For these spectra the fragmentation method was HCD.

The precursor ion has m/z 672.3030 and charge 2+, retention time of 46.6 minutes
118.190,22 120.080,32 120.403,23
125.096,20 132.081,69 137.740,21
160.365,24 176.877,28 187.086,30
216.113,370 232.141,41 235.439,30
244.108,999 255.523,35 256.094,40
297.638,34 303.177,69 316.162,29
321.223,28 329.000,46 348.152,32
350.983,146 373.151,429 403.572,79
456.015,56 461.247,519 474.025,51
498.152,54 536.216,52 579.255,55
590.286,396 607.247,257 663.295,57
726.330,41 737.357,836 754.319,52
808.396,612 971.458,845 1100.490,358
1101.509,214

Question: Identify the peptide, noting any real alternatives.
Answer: GWEYAFEGTAGR (99%)

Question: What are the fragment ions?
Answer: 120.080 F immonium, 216.113 a2, 232.141 y2, 244.108 b2, 303.177 y3, 373.151 b3, 461.247 y5, 536.216 b4, 579.255 a5, 590.286 y6, 607.247 b5, 663.295 p-H2O++, 737.357 y7, 754.319 b6, 808.396 y8, 971.458 y9, 1100.490 y10

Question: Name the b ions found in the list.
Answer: b2, b3, b4, b5 and b6.

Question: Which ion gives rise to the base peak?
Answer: m/z 244.108 is b2: the first 2 residues (GW), charge 1+.

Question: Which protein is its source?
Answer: Transmembrane 4 L6 family member 18 (TM4SF18, Q96CE8), residues 126 to 137.